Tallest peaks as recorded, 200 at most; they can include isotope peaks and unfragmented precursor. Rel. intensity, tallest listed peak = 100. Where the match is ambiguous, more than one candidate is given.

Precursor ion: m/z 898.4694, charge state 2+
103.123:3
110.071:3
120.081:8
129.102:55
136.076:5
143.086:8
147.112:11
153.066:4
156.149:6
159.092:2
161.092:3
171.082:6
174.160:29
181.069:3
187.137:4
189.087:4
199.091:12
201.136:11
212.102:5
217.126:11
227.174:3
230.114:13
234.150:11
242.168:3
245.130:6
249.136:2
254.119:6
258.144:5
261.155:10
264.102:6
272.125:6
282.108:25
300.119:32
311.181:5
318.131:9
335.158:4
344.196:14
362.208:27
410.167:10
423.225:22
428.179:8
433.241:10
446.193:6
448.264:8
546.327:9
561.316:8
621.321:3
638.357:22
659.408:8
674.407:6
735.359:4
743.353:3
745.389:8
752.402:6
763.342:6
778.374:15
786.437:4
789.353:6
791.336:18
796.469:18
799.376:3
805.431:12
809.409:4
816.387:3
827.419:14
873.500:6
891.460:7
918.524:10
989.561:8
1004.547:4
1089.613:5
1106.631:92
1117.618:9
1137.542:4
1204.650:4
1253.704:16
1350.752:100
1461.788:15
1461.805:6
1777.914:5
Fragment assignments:
* 110.07 = Imm-H
* 120.08 = Imm-F
* 129.10 = y1-H2O
* 147.11 = y1
* 189.09 = a2
* 212.10 = PN internal
* 227.17 = LL internal
* 230.11 = TQ internal
* 234.15 = y2
* 245.13 = PF internal
* 300.12 = b3-H2O
* 318.13 = b3
* 344.20 = y3-H2O
* 362.21 = y3
* 428.18 = b4-H2O
* 433.24 = y4
* 446.19 = b4
* 448.26 = y8++
* 546.33 = y5
* 561.32 = PNVHL internal
* 659.41 = y6
* 796.47 = y7
* 1089.61 = y10-NH3
* 1106.63 = y10
* 1137.54 = b10
* 1253.70 = y11
* 1350.75 = y12
* 1461.79 = y13-NH3
Candidate: [Acetyl]-SSTQPFPNVHLLAQSK
Reliability: 99%
Mods: acetylation on the N-terminus | Elemental formula: C80H126N22O25 | Monoisotopic mass: 1794.9264 Da | Mass error: -1.2 ppm | Explained intensity: 56% | Bonds covered: 12 of 15 | Observed mass: 1794.924 Da | Residues the ladder does not order: S1-T3, P7-N8

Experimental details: Proteins were cut into peptides with trypsin.